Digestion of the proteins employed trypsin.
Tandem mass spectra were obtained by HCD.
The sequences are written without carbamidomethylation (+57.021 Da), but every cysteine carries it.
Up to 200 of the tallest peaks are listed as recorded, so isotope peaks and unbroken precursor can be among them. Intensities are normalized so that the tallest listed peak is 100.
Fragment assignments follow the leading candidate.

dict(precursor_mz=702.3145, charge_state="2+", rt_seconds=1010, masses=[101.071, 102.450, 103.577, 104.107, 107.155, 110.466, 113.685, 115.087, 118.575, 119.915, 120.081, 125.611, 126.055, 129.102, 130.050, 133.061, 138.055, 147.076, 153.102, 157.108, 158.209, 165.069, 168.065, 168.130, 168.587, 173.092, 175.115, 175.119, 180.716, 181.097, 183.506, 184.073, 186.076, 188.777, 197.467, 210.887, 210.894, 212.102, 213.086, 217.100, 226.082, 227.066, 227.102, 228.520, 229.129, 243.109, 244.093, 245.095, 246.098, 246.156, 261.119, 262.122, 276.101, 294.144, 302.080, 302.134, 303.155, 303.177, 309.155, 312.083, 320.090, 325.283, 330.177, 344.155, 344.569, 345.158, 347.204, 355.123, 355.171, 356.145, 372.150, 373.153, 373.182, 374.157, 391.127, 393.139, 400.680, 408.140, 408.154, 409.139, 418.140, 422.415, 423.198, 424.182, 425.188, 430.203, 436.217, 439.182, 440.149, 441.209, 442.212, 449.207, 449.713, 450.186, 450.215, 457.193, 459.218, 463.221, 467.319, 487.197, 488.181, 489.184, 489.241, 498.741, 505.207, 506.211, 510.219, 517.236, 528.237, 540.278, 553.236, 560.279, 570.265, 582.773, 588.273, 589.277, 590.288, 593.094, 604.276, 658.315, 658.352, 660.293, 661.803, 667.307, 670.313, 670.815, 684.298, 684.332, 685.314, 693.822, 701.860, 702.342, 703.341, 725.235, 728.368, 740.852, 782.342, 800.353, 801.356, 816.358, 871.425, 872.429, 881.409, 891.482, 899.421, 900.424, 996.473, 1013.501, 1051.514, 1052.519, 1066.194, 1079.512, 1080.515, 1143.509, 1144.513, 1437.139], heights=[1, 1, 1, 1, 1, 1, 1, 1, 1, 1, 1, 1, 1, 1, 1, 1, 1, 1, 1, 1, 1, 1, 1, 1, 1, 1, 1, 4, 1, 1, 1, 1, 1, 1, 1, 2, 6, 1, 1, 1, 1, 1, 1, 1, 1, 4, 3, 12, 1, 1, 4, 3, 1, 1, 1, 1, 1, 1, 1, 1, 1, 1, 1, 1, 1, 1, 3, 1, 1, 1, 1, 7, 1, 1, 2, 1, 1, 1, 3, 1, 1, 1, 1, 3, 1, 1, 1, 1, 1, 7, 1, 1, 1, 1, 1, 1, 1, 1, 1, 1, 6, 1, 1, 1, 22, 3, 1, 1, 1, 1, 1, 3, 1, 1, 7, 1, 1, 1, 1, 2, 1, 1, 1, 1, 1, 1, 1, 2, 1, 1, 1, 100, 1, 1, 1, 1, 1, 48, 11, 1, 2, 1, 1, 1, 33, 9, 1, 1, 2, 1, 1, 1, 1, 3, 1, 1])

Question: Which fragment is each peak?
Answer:
m/z 800.353: b_8
m/z 899.421: b_9
m/z 505.207: y_4
m/z 245.095: internal PM(+15.99)
m/z 801.356: b_8 M+1
m/z 900.424: b_9 M+1
m/z 373.153: internal PM(+15.99)Q
m/z 588.273: b_6
m/z 441.209: b_9-H2O++
m/z 488.181: y_4-NH3
m/z 261.119: y_2
m/z 243.109: y_2-H2O
m/z 244.093: y_2-NH3
m/z 506.211: y_4 M+1
m/z 408.154: y_3
m/z 560.279: a_6
m/z 1143.509: b_11
m/z 391.127: y_3-NH3
m/z 871.425: a_9
m/z 816.358: y_7
m/z 489.184: y_4-NH3 M+1
m/z 1079.512: b_11-CH4SO
m/z 517.236: b_5
m/z 1144.513: b_11 M+1
m/z 276.101: internal M(+15.99)Q
m/z 782.342: b_8-H2O
m/z 589.277: b_6 M+1
m/z 996.473: b_10
m/z 487.197: y_4-H2O
m/z 101.071: Imm-Q
m/z 373.182: b_3
m/z 604.276: y_5
m/z 881.409: b_9-H2O
m/z 489.241: a_5
m/z 400.680: b_8++
m/z 246.098: internal PM(+15.99) M+1
m/z 670.313: precursor-CH4SO++
m/z 374.157: internal PM(+15.99)Q M+1
m/z 498.741: b_10++
m/z 684.298: internal PDVPM(+15.99)Q
m/z 213.086: internal PD
m/z 540.278: y_5-CH4SO
m/z 430.203: b_4
m/z 1080.515: b_11-CH4SO M+1
m/z 133.061: y_1
m/z 872.429: a_9 M+1
m/z 217.100: internal PM(+15.99)-CO
m/z 670.815: precursor-CH4SO++ M+1
m/z 570.265: b_6-H2O
m/z 355.171: b_3-H2O
m/z 344.155: y_3-CH4SO

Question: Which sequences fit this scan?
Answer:
* SERGSAPDVPM(+15.99)QN (firm)

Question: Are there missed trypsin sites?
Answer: The chain stayed uncut after R3, which makes 1.

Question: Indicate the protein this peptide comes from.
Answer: Vitellogenin-2 (VTG2, P02845, Gallus gallus), residues 269 to 281 (not unique: other genes encoding it, 1).

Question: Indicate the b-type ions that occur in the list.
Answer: b3, b4, b5, b6, b8, b9, b10 and b11.